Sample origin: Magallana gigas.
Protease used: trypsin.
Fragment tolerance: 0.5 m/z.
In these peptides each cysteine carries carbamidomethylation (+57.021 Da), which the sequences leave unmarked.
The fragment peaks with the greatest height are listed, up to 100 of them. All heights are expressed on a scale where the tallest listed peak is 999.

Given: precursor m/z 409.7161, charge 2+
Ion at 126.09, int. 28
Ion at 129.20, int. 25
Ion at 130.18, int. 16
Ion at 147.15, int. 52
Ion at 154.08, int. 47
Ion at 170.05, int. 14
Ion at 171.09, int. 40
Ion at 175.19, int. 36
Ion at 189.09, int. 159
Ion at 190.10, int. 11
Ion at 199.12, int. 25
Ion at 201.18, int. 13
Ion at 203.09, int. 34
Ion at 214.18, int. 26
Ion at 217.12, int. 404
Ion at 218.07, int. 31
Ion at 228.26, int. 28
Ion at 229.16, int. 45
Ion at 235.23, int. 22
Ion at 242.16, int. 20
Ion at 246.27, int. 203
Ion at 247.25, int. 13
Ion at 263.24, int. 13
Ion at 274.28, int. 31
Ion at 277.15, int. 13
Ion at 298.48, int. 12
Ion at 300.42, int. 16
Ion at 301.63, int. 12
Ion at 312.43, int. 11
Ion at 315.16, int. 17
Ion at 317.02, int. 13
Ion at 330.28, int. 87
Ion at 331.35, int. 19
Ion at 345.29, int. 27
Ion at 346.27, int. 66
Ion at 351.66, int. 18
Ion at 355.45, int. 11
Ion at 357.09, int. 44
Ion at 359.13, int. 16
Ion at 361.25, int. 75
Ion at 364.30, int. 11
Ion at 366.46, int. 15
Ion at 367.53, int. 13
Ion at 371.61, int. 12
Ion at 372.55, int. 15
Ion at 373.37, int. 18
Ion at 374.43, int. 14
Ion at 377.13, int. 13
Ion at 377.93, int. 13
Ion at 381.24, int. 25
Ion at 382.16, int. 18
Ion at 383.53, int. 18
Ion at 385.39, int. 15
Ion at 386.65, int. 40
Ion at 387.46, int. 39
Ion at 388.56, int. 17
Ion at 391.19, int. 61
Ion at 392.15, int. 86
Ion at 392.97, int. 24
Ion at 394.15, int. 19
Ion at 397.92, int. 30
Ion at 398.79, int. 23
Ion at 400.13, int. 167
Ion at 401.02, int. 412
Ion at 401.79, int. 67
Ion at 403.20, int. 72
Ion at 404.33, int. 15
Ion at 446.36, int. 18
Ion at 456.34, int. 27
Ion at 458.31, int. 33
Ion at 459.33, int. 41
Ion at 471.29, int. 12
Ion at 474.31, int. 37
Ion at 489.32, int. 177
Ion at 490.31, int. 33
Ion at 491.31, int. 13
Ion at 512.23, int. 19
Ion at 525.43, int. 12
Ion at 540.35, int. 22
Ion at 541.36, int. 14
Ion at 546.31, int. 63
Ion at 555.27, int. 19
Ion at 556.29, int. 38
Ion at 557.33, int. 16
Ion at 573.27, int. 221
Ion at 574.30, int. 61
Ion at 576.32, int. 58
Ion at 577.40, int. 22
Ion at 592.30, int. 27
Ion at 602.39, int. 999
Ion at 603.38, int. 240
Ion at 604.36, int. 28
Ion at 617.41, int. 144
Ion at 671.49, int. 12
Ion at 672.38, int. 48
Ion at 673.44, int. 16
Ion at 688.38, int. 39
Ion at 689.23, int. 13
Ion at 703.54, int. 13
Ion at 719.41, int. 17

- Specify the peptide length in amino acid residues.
  Residue count: 7.

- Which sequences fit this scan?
  SELQDVK
P(correct): 0.99
Close rivals: nothing close

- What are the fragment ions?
  y_5 602.39 | prec-H2O++ 401.02 | b_2 217.12 | y_5 M+1 603.38 | b_5 573.27 | y_2 246.27 | y_4 489.32 | a_2 189.09 | b_3 330.28 | y_3 361.25 | b_5 M+1 574.30 | y_1 147.15 | b_6 672.38 | y_2-NH3 229.16 | b_5-NH3 556.29 | y_4 M+1 490.31 | b_4 458.31 | y_2-H2O 228.26 | b_2-H2O 199.12 | b_5-NH3 M+1 557.33 | b_6 M+1 673.44

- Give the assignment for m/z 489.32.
  mz=489.32; ion=y_4; description=the last 4 residues (QDVK), charge 1+

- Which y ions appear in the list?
  y1, y2, y3, y4 and y5.